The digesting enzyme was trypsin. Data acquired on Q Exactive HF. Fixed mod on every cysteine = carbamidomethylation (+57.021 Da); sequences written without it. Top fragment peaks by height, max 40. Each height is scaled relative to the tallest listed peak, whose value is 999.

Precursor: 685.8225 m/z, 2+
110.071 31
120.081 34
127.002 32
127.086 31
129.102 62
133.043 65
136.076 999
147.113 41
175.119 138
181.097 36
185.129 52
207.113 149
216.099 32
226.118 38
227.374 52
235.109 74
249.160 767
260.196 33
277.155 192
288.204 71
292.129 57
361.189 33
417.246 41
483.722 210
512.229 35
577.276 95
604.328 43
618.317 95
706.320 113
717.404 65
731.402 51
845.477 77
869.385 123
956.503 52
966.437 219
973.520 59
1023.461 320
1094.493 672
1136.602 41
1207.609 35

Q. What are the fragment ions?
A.
175.119 → y1 +R
288.204 → y2 +I
417.246 → y3 +E
577.276 → y4 +C
706.320 → y5 +E
869.385 → y6 +Y
966.437 → y7 +P
483.722 → y7²⁺
1023.461 → y8 +G
512.229 → y8²⁺
1094.493 → y9 +A
277.155 → b2 +YI
249.160 → a2
185.129 → int(IA)
226.118 → int(AGP)
133.043 → Imm-C(cam)
136.076 → Imm-Y

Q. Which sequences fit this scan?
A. YIAGPYECEIR
Certainty: 99%

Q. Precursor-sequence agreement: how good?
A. Error -2.3 ppm vs. calculated m/z 685.8241.